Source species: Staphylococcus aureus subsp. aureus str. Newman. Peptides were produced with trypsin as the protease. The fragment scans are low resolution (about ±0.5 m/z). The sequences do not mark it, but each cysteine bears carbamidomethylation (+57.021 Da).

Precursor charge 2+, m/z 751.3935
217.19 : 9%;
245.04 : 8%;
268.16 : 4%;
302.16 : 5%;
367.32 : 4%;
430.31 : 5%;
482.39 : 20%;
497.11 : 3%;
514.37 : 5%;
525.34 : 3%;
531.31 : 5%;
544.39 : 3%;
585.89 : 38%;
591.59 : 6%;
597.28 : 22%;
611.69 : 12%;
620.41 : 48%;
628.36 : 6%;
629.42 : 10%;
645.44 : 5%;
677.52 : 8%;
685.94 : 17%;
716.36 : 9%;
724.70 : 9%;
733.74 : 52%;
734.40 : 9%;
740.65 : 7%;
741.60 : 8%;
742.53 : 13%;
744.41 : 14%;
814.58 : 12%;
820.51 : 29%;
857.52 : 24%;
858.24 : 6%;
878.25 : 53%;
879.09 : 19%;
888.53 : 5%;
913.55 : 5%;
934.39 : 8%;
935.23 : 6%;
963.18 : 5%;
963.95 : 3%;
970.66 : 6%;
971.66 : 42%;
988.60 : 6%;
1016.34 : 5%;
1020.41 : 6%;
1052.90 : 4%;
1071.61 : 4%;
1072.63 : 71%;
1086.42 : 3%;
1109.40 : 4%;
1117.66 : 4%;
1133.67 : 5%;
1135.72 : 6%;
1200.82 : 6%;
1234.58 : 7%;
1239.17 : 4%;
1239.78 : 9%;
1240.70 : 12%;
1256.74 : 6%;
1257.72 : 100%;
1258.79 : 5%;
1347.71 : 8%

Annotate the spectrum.
a2 (217.19), b2 (245.04), y2 (268.16), b3 (302.16), y3 (367.32), b4 (430.31), y4 (482.39), b5-NH3 (514.37), b5 (531.31), y5 (597.28), y11-H2O++ (620.41), b6-NH3 (628.36), y11++ (629.42), b6 (645.44), y12++ (685.94), prec-H2O++ (742.53), y6 (744.41), y7 (857.52), b8-NH3 (888.53), y8 (971.66), b9 (1020.41), y9 (1072.63), b10-H2O (1117.66), y10 (1200.82), b11 (1234.58), y11-H2O (1239.78), y11-NH3 (1240.70), y11 (1257.72), y11 isotope (1258.79), b12 (1347.71)

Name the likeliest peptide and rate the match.
* MIGQTNLFDDVLK(+8) (secure)

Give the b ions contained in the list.
b2, b3, b4, b5, b6, b9, b11 and b12.

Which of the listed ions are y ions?
y2, y3, y4, y5, y6, y7, y8, y9, y10, y11 and y12.